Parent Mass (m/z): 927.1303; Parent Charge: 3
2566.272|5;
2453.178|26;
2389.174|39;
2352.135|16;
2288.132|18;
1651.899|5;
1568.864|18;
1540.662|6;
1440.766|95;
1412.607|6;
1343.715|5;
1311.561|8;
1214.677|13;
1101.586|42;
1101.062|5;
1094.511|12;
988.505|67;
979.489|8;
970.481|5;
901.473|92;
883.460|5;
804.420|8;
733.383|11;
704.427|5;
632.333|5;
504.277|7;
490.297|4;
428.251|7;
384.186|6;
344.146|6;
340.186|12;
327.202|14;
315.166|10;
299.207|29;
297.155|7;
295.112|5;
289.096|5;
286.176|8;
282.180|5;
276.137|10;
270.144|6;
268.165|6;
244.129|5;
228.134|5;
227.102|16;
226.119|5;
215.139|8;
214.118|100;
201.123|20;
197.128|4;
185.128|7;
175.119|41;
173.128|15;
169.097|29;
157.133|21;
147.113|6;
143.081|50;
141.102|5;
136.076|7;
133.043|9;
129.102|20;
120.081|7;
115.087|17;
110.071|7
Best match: AAAITSC[Carbamidomethyl]QNFM[Oxidation]KPEILSPATQTLDR (99%)
Calculated monoisotopic mass: 2778.3681 Da
Cleavages seen: 16 of 24
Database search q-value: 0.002
Neutral mass: 2778.369 Da
Specificity: one end was not made by the enzyme
Residues whose order the peaks leave open: S6-M11, T22-D24
Fragment assignments: 175.119 = y1, 504.277 = y4, 632.333 = y5, 733.383 = y6, 804.420 = y7, 901.473 = y8, 988.505 = y9, 1101.586 = y10, 1214.677 = y11, 1343.715 = y12, 1440.766 = y13, 1568.864 = y14, 2352.135 = y20, 2453.178 = y21, 2566.272 = y22, 143.081 = b2, 214.118 = b3, 327.202 = b4, 428.251 = b5, 244.129 = y4-NH3++, 883.460 = y8-H2O, 1651.899 = y15-CH4SO, 2288.132 = y20-CH4SO, 2389.174 = y21-CH4SO, 115.087 = a2, 299.207 = a4, 141.102 = int. PA-CO, 157.133 = int. AI-CO, 169.097 = int. PA, 173.128 = int. LS-CO, 185.128 = int. AI, 197.128 = int. IT-H2O, 201.123 = int. LS, 215.139 = int. IT, 227.102 = int. PE, 268.165 = int. AIT-H2O, 270.144 = int. PAT, 276.137 = int. M[Oxidation]K, 286.176 = int. AIT, 289.096 = int. C[Carbamidomethyl]Q, 295.112 = int. FM[Oxidation], 340.186 = int. PEI, 120.081 = imm. F, 133.043 = imm. C(cam)

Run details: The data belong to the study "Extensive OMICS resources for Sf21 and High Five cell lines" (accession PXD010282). Organisms in this study: Spodoptera frugiperda and Trichoplusia ni. Conditions of this sample: strain: Sf21; material: cells; extract: tryptic peptides, high pH reversed-phase prefractionated; method: MaxQuant Andromeda peak list, HCD FTMS. Digestion was done with trypsin. Charge deconvolution was applied to those fragments whose charge was readable.